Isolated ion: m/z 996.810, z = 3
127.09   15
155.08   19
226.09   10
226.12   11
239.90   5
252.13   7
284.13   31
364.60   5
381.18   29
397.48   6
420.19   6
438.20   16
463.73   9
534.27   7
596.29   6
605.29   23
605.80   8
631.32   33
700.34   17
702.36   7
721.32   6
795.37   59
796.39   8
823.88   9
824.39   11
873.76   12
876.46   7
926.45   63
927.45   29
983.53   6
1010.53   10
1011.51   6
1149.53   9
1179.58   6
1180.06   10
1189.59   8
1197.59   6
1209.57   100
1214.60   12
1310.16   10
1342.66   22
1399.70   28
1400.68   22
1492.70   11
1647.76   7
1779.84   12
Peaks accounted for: y13 1209.57; y10 926.45; y17^2+ 795.37; b8 631.32; internal PGE 284.13; b16 1399.70; y13^2+ 605.29; b15 1342.66; b2 155.08; internal PGEPG 438.20; a2 127.09; b20 1779.84; b14 1214.60; y18^2+ iso1 824.39; y16 1492.70; y10^2+ 463.73; y18^2+ 823.88; b3 252.13; y13-18^2+ 596.29; b14-17 1197.59
Potential peptides: {"GPPGPPGAPGPQGFQGPPGEPGEPGASGPMGPR": "90%"}
PTMs: none; Formula: C131H194N38O41S; Calculated monoisotopic mass: 2987.3984 Da; Explained intensity: 65%; Cleavages seen: 9 of 32; Protein match: Collagen alpha-1(I) chain isoform X1 (COL1A1, A0A6J0TM70); Location: 178-210; Order taken from the database: G1-P2, G4-A8, P9-F14, P18-E20, P21-E23, P24-R33

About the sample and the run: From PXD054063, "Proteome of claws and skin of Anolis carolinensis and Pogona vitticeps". Organisms in this study: Anolis carolinensis and Pogona vitticeps. Conditions of this sample: material: back skin. Proteolysis: trypsin. Mass spectrometer: Orbitrap Exploris 480. Fragmentation method: HCD.